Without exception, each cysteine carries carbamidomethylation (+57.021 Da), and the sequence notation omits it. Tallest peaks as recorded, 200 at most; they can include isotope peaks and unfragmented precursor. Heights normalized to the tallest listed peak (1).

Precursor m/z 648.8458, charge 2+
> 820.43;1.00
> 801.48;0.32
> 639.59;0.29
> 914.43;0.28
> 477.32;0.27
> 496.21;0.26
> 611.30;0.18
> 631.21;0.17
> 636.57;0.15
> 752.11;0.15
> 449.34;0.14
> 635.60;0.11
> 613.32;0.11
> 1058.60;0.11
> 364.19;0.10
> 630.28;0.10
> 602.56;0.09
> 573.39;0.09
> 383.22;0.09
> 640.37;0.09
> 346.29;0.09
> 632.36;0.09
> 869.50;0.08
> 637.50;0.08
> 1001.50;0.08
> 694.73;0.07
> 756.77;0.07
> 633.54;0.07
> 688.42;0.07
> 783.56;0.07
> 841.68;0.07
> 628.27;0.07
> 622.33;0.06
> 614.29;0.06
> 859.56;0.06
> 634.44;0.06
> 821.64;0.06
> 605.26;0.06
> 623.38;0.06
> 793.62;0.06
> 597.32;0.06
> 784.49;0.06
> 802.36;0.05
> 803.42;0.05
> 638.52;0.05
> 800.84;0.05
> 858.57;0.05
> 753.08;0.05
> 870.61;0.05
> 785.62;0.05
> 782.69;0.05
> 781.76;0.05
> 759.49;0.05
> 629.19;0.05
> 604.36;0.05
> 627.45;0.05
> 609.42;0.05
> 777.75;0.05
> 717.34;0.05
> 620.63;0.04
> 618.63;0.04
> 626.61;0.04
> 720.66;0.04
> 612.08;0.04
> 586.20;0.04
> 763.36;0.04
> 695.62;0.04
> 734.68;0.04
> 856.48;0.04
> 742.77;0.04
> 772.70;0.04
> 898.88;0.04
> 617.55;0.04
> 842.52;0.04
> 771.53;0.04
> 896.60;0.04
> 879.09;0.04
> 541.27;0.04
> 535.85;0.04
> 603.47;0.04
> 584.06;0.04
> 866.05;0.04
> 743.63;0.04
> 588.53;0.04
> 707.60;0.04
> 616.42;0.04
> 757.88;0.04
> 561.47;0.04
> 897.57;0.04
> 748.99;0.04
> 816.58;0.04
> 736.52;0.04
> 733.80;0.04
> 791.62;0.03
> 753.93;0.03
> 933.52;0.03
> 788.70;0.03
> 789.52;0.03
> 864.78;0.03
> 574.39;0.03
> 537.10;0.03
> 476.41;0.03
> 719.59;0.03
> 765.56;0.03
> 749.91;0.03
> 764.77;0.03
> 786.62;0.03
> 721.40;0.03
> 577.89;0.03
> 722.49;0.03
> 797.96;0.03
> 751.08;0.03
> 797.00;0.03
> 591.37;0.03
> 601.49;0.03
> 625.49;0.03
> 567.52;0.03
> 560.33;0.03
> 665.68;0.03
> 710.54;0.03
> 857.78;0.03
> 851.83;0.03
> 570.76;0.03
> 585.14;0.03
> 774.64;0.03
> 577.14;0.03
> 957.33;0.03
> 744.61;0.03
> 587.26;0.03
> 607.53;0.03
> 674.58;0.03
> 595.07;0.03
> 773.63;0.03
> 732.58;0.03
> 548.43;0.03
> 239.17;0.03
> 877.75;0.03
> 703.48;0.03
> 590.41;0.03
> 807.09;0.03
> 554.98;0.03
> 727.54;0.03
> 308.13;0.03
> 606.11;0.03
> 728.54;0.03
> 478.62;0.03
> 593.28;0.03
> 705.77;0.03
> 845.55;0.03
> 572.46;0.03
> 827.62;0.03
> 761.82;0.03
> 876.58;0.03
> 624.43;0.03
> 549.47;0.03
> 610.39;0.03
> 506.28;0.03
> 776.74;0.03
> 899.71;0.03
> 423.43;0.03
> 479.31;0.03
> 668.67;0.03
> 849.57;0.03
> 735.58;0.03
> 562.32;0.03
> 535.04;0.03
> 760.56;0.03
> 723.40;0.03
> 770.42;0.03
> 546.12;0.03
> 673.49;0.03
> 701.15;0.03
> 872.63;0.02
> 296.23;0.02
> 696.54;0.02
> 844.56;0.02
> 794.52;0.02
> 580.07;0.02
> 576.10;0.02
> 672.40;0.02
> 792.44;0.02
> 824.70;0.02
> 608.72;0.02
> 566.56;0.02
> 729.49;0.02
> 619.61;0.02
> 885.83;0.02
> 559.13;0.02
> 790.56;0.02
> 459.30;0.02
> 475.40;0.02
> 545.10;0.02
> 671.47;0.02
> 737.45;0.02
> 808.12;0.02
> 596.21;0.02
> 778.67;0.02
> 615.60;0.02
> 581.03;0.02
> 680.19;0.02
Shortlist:
#1 LSYLPNLLSGYG (very high)
Modified residues: none
Monoisotopic mass: 1295.6762 Da
Error: +0.7 ppm
Explained intensity: 26%
Bonds covered: 6 of 11
Cleavage: one end was not made by the enzyme
Fragment assignments: 239.17 = y(2), 346.29 = b(3)-H2O, 364.19 = b(3), 383.22 = y(4), 449.34 = a(4), 459.30 = b(4)-H2O, 477.32 = b(4), 496.21 = y(5), 688.42 = b(6), 801.48 = b(7), 820.43 = y(8), 914.43 = b(8), 933.52 = y(9), 1058.60 = b(10)

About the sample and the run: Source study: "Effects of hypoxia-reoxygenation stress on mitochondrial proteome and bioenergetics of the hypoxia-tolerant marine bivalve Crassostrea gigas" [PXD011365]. The biological source of the sample is Magallana gigas. Conditions of this sample: material: gill mitochondria; extract: phosphoprotein-enriched mitochondrial proteins. Enzyme used for proteolysis: trypsin. Fragmentation was carried out by CID. Fragment m/z values are accurate only to about 0.5.